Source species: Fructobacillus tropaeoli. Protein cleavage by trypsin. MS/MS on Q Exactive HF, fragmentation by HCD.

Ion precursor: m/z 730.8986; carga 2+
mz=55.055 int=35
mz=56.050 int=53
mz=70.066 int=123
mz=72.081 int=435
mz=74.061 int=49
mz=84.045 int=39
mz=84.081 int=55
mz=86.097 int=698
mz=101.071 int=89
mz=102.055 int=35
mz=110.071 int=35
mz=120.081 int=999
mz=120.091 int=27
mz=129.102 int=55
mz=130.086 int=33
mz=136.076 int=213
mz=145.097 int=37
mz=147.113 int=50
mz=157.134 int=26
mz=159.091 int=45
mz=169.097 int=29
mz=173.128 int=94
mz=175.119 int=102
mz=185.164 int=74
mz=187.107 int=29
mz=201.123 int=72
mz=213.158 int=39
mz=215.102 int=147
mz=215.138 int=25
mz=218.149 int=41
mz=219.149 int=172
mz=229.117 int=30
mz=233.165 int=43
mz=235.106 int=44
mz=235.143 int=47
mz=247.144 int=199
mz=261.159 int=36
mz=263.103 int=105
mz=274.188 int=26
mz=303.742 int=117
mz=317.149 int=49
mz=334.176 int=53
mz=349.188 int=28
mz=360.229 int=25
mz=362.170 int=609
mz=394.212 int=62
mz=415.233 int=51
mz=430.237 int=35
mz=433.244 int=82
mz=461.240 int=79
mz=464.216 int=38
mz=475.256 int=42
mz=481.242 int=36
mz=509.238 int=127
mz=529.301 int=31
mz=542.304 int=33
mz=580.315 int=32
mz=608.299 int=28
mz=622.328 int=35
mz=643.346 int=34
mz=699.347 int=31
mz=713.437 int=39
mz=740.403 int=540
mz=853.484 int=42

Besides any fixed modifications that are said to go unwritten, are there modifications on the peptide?
No modifications to list.

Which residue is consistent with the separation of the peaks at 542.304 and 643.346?
Gap of 101.042 observed, consistent with residue mass 101.048 for threonine (T).

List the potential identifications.
VDFVFLPTGGPGVR
Conf.: near certain, 99%

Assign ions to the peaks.
immonium F	120.081
immonium L/I	86.097
b3	362.170
y8	740.403
immonium V	72.081
internal FV	247.144
internal FV-CO	219.149
b2	215.102
internal DFVF	509.238
immonium P	70.066
internal DF	263.103
y1	175.119
a4	433.244
b4	461.240
internal FVF	394.212
a3	334.176
immonium T	74.061
internal DF-CO	235.106
internal FL-CO	233.165
y9	853.484
internal FL	261.159
y7	643.346
y6	542.304
a5	580.315
a2	187.107
b5	608.299
y2	274.188
internal VFL	360.229